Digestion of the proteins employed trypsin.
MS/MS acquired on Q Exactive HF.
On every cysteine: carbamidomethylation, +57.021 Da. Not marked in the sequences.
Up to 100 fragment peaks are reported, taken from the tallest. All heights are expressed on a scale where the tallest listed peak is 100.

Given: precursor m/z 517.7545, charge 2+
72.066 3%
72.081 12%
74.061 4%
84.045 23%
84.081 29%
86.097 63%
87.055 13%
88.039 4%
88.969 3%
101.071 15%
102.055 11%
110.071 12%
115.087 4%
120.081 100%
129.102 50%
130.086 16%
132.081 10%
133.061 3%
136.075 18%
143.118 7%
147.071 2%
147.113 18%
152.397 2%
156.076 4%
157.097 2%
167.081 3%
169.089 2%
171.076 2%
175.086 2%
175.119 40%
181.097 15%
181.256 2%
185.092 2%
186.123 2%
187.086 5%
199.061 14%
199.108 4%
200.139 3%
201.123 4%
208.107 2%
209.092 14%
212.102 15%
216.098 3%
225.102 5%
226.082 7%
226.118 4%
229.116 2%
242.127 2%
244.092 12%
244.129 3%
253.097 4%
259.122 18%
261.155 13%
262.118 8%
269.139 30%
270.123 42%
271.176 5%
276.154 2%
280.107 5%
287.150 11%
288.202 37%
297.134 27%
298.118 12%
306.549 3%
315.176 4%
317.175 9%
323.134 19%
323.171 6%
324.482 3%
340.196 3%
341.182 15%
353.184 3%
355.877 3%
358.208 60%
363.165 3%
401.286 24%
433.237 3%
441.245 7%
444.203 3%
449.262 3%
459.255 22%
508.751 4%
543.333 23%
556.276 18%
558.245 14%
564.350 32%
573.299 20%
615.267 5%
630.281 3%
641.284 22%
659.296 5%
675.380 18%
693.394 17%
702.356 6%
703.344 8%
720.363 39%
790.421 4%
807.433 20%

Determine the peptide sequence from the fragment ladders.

A precursor at m/z 517.7545 with charge 2+ means a neutral mass of 1033.494 Da.

y-ion series, C-terminus onward, starting at 19.018 (water plus a proton):
y1 147.113: +128.095 = K
y2 261.155: +114.042 = N
y3 358.208: +97.053 = P
y4 459.255: +101.047 = T
y5 573.299: +114.044 = N
y6 720.363: +147.064 = F
Interval from the last y ion to the full peptide (MH+): 314.14 = a gap that fits Q + W (order open)

So far the sequence reads [314.14 Da]FNTPNK, with masses in place of the unread parts.

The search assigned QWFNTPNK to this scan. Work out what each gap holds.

Gap 314.14 -> QW (314.138)
Its calculated mass is 1033.498 Da, and the precursor gives 1033.494.

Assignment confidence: almost certain, 99%
Fragment assignments:
* 74.06 = T immonium
* 84.05 = Q-NH3 immonium
* 84.08 = K-NH3 immonium
* 87.06 = N immonium
* 101.07 = a1
* 120.08 = F immonium
* 129.10 = y1-H2O
* 130.09 = y1-NH3
* 147.11 = y1
* 244.13 = y2-NH3
* 261.16 = y2
* 287.15 = y5++
* 297.13 = b2-H2O
* 298.12 = b2-NH3
* 340.20 = y3-H2O
* 341.18 = y3-NH3
* 358.21 = y3
* 363.17 = internal FNT
* 441.25 = y4-H2O
* 444.20 = b3-H2O
* 459.26 = y4
* 508.75 = prec-H2O++
* 556.28 = y5-NH3
* 558.25 = b4-H2O
* 573.30 = y5
* 659.30 = b5-H2O
* 702.36 = y6-H2O
* 703.34 = y6-NH3
* 720.36 = y6
Further peaks fit a co-eluting peptide: EPNEYILR, 2+, precursor 517.27. Ions: y1 175.12, y2 288.20, y3 401.29, y4 564.35, y5 693.39, y6 807.43